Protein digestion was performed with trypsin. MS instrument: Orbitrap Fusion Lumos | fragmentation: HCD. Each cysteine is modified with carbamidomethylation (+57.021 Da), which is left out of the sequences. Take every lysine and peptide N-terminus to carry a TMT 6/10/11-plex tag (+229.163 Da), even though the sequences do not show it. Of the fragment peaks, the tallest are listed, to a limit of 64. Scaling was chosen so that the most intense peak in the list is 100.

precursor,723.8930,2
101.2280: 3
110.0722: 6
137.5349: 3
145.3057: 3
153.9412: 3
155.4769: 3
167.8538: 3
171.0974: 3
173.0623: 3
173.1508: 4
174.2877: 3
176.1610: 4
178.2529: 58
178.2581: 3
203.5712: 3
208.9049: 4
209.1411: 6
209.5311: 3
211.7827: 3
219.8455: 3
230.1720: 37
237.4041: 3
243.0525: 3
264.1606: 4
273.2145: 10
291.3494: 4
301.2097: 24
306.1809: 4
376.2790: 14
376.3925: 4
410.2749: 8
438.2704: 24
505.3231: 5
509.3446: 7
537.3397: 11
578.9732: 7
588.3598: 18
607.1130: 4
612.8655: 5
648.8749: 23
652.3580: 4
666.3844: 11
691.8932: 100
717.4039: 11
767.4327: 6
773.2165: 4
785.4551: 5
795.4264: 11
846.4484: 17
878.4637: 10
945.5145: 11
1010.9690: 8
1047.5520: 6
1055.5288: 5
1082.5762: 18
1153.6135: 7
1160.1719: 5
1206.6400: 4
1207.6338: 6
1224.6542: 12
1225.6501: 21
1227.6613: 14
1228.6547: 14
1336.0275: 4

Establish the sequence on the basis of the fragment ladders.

The precursor at m/z 723.8930, charge 2+, has a neutral mass of 1445.771 Da.

y ions read from the C-terminal end; the starting point is water plus a proton (19.018):
y1 376.2790: +357.2612 = K(+229.16)
y2 505.3231: +129.0441 = E
y3 652.3580: +147.0349 = M(+15.99)
Difference between MH+ and the last y ion: 794.42 = an open gap

Here is the b series, read from the N-terminus and starting from a proton (1.007):
b1 301.2097: +300.2024 = A with the terminal +229.16
b2 438.2704: +137.0607 = H
b3 537.3397: +99.0693 = V
b4 666.3844: +129.0447 = E
b5 795.4264: +129.0420 = E
Remainder from the last b ion to MH+ minus water: 633.34 = an open gap

AHVEEM[Oxidation]EK, calculated mass 1445.759 Da, is the peptide that was matched.

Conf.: almost certain
Ions assigned:
y1	376.28
y2	505.32
y3	652.36
b1	301.21
b2	438.27
b3	537.34
b4	666.38
b5	795.43
y3-CH4SO	588.36
y4-CH4SO	717.40
y5-CH4SO	846.45
y6-CH4SO	945.51
y7-CH4SO	1082.58
b6-CH4SO	878.46
a1	273.21
a2	410.27
a3	509.34
a5	767.43
precursor-CH4SO++	691.89
immonium H	110.07
intact tag	230.17